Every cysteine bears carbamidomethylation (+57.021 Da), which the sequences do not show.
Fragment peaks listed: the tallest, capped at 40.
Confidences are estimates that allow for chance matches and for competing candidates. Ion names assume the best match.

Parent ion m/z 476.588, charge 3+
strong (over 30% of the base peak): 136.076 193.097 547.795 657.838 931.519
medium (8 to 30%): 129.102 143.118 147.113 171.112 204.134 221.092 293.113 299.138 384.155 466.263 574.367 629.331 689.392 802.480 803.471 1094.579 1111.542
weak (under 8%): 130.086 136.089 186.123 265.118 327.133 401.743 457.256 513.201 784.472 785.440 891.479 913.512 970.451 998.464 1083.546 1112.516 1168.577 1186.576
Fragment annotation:
129.102 → y1-H2O
130.086 → y1-NH3
136.076 → immonium Y
143.118 → a2
147.113 → y1
171.112 → b2
186.123 → y2-H2O
193.097 → GY-CO internal
204.134 → y2
221.092 → GY internal
265.118 → YE-CO internal
293.113 → YE internal
299.138 → YY-CO internal
327.133 → YY internal
384.155 → GYY internal
401.743 → y7++
457.256 → y8-H2O++
466.263 → y8++
513.201 → GYYE internal
547.795 → y9++
574.367 → y5
629.331 → y10++
657.838 → y11++
689.392 → y6
784.472 → y7-H2O
802.480 → y7
913.512 → y8-H2O
931.519 → y8
1083.546 → a9
1094.579 → y9
1111.542 → b9
Peptide call: IGYYEIDRTIGK
How sure: high, 99%
PTMs: none
Formula: C65H102N16O20
Explained intensity: 91%
Backbone bonds with an ion: 10 of 11
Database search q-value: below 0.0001
Order not shown by the fragments: R8-T9

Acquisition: Organisms in this study: Homo sapiens and Mus musculus. Sample conditions: strain: C57BL/6; material: cerebellum; genotype: wild type; extract: whole tissue lysate (8 M urea); method: Orbitrap Exploris 480. Proteolytic enzyme: trypsin. Which fragmentation method? HCD.